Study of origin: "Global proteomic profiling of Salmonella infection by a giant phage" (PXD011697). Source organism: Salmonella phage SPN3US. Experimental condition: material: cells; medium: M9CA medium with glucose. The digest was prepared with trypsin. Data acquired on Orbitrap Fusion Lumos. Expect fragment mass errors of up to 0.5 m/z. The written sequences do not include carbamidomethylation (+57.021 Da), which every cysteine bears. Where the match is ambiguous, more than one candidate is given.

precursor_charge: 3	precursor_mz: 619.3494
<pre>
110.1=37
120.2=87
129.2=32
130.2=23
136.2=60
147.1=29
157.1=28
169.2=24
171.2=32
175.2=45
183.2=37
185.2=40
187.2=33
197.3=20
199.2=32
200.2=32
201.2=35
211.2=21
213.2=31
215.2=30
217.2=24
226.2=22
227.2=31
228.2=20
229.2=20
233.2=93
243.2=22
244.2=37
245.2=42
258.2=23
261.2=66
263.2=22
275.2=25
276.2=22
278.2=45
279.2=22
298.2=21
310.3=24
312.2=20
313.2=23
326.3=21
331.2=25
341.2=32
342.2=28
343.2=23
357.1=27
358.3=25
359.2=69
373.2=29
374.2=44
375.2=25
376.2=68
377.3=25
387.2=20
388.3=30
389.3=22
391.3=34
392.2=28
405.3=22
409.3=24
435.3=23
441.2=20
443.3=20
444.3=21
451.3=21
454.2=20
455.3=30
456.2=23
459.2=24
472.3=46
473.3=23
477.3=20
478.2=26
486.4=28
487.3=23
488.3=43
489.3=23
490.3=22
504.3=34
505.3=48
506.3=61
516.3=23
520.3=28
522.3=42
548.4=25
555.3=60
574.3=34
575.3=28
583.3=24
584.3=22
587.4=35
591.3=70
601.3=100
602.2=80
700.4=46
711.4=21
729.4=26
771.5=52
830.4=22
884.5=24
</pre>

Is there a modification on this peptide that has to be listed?
The answer is no.

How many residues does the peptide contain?
Number of residues: 17.

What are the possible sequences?
YNLPDLNAAIALAQLQK
Match probability: 0.99

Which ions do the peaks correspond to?
imm Y: 136.2
y1: 147.1
y2: 275.2
b2: 278.2
b3-H2O: 373.2
y3: 388.3
b3: 391.3
b8 2+: 451.3
b4: 488.3
y4: 516.3
y5: 587.4
y6: 700.4
y7: 771.5
b7: 830.4
y8: 884.5

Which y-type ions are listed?
y1, y2, y3, y4, y5, y6, y7 and y8.

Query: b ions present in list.
b2, b3, b4, b7 and b8.

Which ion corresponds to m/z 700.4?
The ion y6 accounts for m/z 700.4: the last 6 residues (LAQLQK), charge 1+.

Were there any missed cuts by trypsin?
There are none.